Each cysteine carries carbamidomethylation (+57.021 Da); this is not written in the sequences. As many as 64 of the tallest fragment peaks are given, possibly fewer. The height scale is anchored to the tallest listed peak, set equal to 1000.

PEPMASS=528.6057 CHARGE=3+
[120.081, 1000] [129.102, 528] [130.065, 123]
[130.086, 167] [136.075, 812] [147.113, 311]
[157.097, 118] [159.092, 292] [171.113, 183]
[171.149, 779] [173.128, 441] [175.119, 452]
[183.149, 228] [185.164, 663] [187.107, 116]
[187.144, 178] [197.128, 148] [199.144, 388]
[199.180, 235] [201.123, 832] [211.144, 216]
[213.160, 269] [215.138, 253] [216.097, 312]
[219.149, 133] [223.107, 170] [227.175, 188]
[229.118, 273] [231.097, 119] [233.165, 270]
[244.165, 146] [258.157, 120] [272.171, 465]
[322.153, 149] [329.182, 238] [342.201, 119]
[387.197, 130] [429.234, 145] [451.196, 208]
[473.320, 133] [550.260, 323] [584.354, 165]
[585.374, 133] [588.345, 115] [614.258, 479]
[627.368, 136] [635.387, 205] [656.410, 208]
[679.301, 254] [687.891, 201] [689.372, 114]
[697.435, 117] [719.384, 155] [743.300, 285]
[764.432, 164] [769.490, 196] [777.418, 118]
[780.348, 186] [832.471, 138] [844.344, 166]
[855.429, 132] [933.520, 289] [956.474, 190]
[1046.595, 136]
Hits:
#1 VVSLLDLTEYEM[+15.9949]R [confident, 99%]
PTMs: oxidation on M12
Molecular formula: C69H114N16O24S
Theoretical neutral mass: 1582.7913 Da
Precursor error: +2.5 ppm
Cleavages seen: 8 of 12
Organism: Homo sapiens
Observed mass: 1582.795 Da
Residues whose order the peaks leave open: S3-D6
Peak identities:
immonium Y	136.08
a2+	171.15
y1+	175.12
b2+	199.14
y2-CH4SO+	258.16
y2+	322.15
int LLD	342.20
y3-CH4SO+	387.20
int SLLD	429.23
y3+	451.20
y4-CH4SO+	550.26
y4+	614.26
b6+	627.37
y5-CH4SO+	679.30
y5+	743.30
y6-CH4SO+	780.35
y6+	844.34

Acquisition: This one is from Homo sapiens. Recorded for this sample: strain: SUM159; material: cancer cells; resistance: MZ1-resistant; extract: total proteome. Proteins were digested with trypsin. Precursors were fragmented using HCD.